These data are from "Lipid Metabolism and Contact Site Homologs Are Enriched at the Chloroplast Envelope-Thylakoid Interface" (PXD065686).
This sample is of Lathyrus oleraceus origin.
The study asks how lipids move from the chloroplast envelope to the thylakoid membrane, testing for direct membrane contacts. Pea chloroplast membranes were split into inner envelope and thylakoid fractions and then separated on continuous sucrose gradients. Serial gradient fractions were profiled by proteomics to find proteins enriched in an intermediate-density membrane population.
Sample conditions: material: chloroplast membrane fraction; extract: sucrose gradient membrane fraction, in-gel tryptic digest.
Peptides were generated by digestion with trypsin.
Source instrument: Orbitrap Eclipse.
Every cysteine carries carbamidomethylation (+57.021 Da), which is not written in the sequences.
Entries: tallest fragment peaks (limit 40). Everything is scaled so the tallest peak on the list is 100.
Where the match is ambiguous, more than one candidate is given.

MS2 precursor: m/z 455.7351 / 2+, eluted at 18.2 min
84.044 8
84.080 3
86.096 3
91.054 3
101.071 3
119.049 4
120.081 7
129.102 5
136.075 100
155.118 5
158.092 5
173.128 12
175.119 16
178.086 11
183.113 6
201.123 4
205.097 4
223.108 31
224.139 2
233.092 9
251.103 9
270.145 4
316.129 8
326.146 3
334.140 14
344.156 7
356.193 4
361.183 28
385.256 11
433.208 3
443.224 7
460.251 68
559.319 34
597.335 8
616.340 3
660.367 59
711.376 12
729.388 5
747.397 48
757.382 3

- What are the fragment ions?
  {"84.044": "immonium E-H2O", "136.075": "immonium Y", "158.092": "y1-NH3", "173.128": "internal TV-CO", "175.119": "y1", "183.113": "internal TV-H2O", "201.123": "internal TV", "223.108": "a2", "233.092": "b2-H2O", "251.103": "b2", "334.140": "b3-H2O", "344.156": "y3-NH3", "361.183": "y3", "433.208": "b4-H2O", "443.224": "y4-NH3", "460.251": "y4", "559.319": "y5", "660.367": "y6", "729.388": "y7-H2O", "747.397": "y7"}

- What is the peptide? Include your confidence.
  YSTVVGER
Estimated probability: 0.99
Competing matches: none

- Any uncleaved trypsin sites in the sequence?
  No, none.